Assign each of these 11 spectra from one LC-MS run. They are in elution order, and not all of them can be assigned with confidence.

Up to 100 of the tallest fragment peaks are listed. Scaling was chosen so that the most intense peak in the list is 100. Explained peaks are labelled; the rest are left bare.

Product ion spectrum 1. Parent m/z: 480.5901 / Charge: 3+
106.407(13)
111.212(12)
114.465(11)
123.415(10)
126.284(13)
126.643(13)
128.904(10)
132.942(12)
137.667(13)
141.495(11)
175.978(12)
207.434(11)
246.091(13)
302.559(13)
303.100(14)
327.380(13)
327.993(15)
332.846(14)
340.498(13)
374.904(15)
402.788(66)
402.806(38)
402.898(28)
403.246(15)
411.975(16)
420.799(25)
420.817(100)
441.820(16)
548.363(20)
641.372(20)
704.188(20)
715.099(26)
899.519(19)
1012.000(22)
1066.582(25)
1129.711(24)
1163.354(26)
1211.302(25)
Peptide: unknown

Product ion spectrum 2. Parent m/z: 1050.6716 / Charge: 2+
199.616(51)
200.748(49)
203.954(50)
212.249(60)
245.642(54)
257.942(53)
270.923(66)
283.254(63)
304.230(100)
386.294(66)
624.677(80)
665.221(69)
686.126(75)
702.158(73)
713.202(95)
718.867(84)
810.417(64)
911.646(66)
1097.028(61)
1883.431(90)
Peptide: no peptide assigned

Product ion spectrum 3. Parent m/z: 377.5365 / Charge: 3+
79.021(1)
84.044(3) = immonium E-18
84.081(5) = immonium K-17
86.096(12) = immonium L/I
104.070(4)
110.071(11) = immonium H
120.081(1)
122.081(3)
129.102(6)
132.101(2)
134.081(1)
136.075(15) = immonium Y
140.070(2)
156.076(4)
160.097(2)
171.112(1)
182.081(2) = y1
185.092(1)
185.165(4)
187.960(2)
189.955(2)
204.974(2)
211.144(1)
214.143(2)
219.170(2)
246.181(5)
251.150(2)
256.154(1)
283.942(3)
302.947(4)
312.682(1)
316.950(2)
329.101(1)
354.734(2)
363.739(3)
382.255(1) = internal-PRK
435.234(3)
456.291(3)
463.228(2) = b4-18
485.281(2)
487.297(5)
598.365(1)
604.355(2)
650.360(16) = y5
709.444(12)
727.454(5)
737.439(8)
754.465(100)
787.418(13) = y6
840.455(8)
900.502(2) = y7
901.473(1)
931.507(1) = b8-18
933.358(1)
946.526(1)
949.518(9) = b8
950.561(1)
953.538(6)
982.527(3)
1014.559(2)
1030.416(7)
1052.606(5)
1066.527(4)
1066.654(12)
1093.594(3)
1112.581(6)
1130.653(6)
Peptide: ETIHPRKSY (90%)
Modified residues: none | Monoisotopic mass: 1129.5880 Da | Mass error: -0.3 ppm | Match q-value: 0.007 | From protein: Pre-mRNA-processing-splicing factor 8 (PRPF8, Q6P2Q9) | Organism: Homo sapiens | Order not shown by the fragments: E1-T2, P5-S8

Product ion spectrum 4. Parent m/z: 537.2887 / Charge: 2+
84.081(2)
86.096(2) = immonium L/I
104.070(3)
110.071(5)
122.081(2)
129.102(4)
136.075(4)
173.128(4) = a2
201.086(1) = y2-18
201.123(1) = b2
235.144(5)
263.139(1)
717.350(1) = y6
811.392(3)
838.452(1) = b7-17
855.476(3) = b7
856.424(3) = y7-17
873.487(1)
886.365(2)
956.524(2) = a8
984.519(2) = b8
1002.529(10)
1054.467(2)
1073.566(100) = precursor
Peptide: SIRENVREA (90%)
Modified residues: none | Monoisotopic mass: 1072.5625 Da | Mass error: +0.3 ppm | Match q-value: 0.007 | From protein: Sodium bicarbonate cotransporter 3 (SLC4A7, Q9Y6M7) | Organism: Homo sapiens | Order not shown by the fragments: S1-I2, E4-R7

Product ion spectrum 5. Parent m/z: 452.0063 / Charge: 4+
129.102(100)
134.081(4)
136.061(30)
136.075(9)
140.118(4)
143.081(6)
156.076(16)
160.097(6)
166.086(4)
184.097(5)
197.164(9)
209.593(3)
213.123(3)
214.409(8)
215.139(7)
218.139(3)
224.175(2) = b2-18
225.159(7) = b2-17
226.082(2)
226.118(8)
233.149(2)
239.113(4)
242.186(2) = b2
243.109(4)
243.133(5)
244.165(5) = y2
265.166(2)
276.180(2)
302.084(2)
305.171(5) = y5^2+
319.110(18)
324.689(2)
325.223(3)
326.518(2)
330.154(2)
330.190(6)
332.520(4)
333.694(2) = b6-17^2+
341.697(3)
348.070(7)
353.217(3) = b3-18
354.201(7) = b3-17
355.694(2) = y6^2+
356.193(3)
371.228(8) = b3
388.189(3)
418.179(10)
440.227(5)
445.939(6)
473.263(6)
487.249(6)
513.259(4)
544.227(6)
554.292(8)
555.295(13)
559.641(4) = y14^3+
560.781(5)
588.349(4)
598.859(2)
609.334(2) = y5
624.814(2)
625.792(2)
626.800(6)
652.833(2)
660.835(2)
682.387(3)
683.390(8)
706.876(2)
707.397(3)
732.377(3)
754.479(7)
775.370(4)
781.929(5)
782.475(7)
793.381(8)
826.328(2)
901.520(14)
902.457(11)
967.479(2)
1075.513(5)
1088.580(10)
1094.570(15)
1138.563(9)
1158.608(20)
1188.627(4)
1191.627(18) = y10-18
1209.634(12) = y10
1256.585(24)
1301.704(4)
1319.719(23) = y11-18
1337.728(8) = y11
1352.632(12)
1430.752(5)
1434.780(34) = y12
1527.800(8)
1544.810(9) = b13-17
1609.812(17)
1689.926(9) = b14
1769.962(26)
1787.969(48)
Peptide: KLEPKSFKHTHIDKP (98%)
Modified residues: none | Monoisotopic mass: 1803.9996 Da | Mass error: -1.9 ppm | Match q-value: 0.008 | From protein: Transmembrane 9 superfamily member 2 (TM9SF2, Q99805) | Organism: Homo sapiens | Order not shown by the fragments: S6-H9, H11-D13

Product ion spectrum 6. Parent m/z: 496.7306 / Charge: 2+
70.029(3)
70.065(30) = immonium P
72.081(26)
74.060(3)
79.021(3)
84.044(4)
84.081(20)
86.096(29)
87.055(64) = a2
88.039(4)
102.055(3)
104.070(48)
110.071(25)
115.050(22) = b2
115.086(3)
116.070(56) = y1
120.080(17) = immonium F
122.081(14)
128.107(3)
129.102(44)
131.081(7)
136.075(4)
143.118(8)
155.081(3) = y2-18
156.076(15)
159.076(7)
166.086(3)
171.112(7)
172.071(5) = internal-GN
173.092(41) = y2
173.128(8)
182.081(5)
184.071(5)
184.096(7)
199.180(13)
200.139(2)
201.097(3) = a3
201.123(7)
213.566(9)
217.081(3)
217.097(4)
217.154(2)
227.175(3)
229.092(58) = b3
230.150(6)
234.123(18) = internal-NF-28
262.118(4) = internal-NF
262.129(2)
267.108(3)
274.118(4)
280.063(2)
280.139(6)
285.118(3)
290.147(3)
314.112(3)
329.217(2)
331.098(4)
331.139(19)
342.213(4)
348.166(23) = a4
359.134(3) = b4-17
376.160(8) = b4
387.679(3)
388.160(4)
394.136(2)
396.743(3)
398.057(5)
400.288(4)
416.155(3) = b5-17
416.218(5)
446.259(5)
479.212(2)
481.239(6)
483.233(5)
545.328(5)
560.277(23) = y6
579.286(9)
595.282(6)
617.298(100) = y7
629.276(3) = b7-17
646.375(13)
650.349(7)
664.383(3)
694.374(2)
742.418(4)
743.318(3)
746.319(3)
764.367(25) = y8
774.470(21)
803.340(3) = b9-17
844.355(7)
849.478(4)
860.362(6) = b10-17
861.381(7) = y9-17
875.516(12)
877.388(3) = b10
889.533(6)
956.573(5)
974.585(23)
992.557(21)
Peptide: GGNFGGRSSGP (95%)
Modified residues: none | Monoisotopic mass: 991.4472 Da | Mass error: -0.5 ppm | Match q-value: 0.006 | Order not shown by the fragments: G6-S9

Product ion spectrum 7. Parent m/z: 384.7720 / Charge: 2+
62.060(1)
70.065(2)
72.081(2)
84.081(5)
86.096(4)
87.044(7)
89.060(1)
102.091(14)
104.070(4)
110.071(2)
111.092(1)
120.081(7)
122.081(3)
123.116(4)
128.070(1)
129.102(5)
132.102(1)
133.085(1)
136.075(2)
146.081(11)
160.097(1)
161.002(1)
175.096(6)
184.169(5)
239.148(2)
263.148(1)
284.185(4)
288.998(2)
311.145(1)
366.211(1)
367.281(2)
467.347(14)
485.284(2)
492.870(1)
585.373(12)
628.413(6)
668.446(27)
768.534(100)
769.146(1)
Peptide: unassigned

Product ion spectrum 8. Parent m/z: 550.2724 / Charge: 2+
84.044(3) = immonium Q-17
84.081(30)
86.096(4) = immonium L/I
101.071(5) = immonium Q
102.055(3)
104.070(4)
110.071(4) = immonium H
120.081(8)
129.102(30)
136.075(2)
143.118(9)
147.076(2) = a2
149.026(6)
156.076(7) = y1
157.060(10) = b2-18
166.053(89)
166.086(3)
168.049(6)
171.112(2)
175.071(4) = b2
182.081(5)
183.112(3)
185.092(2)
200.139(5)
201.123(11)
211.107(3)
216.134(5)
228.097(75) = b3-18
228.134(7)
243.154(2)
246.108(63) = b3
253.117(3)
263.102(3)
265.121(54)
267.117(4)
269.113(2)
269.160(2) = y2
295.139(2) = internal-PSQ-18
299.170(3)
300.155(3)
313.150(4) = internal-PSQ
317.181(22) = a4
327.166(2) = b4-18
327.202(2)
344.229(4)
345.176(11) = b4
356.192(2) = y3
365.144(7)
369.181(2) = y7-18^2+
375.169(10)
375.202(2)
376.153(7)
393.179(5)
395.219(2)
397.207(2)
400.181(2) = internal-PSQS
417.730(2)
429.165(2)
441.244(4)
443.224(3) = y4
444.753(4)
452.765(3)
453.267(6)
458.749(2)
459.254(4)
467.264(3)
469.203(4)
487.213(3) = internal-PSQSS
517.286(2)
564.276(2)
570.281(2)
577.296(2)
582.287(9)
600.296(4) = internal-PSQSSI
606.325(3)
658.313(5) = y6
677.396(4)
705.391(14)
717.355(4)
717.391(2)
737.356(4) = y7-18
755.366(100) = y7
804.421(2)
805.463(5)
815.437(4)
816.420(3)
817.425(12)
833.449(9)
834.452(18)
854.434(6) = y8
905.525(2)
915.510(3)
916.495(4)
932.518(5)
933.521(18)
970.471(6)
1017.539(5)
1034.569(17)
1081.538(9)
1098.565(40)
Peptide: SSAVPSQSSIH (99%)
Modified residues: none | Monoisotopic mass: 1098.5306 Da | Mass error: -0.3 ppm | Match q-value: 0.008 | From protein: Nuclear pore complex protein Nup214 (NUP214, P35658) | Organism: Homo sapiens | Order not shown by the fragments: S6-Q7

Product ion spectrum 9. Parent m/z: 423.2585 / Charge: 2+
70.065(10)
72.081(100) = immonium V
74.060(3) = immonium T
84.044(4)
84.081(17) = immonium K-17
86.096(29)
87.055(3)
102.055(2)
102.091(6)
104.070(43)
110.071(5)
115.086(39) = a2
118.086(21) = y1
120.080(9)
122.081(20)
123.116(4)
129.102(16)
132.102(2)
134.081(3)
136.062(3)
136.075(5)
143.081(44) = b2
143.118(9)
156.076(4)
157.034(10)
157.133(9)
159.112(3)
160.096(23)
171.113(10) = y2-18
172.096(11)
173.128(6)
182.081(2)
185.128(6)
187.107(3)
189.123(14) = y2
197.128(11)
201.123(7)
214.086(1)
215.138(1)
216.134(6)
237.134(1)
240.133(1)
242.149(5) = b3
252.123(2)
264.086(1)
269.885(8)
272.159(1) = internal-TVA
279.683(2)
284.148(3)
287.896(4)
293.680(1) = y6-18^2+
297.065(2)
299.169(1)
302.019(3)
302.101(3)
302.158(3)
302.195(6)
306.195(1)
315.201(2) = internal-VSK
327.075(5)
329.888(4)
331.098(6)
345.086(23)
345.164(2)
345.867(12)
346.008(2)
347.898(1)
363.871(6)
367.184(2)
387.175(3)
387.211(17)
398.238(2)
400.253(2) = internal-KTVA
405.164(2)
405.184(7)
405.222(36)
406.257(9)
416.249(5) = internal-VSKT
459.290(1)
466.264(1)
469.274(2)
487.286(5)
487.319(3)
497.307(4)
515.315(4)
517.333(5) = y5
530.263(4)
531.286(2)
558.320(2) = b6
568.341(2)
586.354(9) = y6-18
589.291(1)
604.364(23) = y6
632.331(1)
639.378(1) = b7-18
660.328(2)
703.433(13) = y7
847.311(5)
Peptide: AAVSKTVAV (95%)
Modified residues: none | Monoisotopic mass: 844.5018 Da | Mass error: +0.7 ppm | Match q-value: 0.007 | From protein: Nuclear factor related to kappa-B-binding protein (NFRKB, Q6P4R8) | Organism: Homo sapiens | Order not shown by the fragments: K5-T6

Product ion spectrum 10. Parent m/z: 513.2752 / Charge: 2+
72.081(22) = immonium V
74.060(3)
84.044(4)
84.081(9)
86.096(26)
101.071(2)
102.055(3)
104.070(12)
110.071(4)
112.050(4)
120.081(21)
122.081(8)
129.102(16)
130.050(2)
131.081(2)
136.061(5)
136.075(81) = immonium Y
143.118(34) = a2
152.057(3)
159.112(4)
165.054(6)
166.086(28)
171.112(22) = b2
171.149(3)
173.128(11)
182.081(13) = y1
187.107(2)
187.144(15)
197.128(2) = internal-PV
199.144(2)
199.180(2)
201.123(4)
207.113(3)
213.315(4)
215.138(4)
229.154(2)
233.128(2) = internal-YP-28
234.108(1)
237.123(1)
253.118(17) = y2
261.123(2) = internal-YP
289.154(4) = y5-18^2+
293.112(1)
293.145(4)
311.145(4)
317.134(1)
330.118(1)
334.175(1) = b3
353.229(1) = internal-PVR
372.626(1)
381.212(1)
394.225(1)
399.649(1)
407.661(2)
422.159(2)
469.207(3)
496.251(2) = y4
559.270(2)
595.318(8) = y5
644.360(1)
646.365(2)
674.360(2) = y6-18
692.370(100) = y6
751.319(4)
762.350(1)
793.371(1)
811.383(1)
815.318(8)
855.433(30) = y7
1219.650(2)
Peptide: AVYPVRSAY (95%)
Modified residues: none | Monoisotopic mass: 1024.5342 Da | Mass error: +1.6 ppm | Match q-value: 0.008 | From protein: Myelin-associated neurite-outgrowth inhibitor (FAM168B, A1KXE4) | Organism: Homo sapiens | Order not shown by the fragments: A1-V2, R6-S7

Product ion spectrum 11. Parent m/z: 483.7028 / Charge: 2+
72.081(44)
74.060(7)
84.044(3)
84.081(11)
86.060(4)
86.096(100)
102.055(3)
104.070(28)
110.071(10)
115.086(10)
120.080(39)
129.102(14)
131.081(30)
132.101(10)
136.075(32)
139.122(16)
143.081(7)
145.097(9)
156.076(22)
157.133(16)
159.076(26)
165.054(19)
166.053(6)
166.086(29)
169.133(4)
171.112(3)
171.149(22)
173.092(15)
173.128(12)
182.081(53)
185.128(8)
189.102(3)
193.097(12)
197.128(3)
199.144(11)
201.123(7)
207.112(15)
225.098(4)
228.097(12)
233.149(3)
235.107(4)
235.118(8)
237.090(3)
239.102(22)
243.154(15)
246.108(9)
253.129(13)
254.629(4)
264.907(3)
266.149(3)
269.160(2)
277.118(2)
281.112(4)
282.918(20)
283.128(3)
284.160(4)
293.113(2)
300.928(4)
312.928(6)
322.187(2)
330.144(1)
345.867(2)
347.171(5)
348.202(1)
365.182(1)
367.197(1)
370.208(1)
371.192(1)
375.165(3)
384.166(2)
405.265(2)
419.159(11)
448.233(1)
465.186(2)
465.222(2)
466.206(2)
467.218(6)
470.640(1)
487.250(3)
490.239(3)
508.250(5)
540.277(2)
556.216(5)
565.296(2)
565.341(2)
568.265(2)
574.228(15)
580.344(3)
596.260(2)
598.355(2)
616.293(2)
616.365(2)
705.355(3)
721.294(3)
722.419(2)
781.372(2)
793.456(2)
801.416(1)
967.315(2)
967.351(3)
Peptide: unassigned

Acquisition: Species in the dataset: Homo sapiens and Human immunodeficiency virus 1. Sample conditions: strain: CD4.221-C*12:02; material: B lymphoblastoid cells; treatment: HIV-1 NL4-3 infection; genotype: virus wild type; time: 3 days post infection; extract: HLA class I peptides (W6/32 immunoprecipitation); fraction: even fraction pool. The spectra come from peptides that were not subjected to protease digestion. The mass spectrometer used for acquisition was Q Exactive HF.